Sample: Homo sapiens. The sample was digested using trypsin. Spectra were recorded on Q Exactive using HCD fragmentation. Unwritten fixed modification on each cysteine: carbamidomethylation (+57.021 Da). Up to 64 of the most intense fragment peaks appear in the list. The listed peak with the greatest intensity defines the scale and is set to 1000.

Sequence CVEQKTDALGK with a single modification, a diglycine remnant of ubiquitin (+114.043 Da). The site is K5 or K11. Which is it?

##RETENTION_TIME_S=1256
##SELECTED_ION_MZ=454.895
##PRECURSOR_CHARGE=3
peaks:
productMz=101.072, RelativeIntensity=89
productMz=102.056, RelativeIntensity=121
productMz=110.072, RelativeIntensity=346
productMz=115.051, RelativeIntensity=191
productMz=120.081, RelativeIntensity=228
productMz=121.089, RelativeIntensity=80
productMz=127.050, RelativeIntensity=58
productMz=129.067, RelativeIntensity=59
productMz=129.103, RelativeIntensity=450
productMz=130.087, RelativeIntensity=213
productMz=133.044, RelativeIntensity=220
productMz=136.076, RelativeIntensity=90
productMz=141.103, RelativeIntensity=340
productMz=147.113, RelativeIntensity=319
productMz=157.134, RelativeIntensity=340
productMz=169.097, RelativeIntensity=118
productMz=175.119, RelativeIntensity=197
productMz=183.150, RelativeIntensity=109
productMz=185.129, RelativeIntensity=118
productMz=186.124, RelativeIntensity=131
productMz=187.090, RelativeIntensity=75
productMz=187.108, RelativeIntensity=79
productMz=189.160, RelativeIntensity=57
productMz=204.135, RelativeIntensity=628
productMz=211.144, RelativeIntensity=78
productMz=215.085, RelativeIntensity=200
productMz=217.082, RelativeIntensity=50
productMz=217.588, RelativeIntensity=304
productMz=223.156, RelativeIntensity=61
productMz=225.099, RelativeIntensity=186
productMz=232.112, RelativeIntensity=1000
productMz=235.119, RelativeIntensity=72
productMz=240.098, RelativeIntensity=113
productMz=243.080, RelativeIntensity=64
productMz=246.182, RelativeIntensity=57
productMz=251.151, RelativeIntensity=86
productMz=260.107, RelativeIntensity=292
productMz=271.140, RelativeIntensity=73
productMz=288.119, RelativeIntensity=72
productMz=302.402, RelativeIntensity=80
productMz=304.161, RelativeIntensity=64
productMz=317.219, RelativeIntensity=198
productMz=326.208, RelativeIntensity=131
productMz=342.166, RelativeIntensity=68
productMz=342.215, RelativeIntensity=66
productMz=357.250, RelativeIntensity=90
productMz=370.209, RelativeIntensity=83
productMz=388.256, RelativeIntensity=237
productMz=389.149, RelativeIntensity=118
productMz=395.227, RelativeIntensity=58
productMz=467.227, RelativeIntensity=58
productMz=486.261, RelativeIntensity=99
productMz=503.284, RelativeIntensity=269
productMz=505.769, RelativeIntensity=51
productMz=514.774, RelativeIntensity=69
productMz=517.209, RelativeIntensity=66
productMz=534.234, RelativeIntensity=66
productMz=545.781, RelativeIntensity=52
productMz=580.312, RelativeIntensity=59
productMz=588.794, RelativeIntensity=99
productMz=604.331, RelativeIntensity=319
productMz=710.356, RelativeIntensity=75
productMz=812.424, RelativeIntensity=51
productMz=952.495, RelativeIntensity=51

With the modification on K5 there is a fit to y1 at 147.113, y2 at 204.135 and y6 at 604.331; with it on K11 there is not. K5 carries the modification: CVEQK[+114.0429]TDALGK.

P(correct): 0.99
Peak labels: 101.072: imm(Q), 102.056: imm(E), 129.103: y1-H2O, 130.087: y1-NH3, 133.044: a1, 147.113: y1, 157.134: int. AL-CO, 185.129: int. AL, 186.124: y2-H2O, 187.108: y2-NH3, 204.135: y2, 217.082: int. TD, 232.112: a2, 260.107: b2, 288.119: int. TDA, 317.219: y3, 388.256: y4, 389.149: b3, 486.261: y5-NH3, 503.284: y5, 517.209: b4, 604.331: y6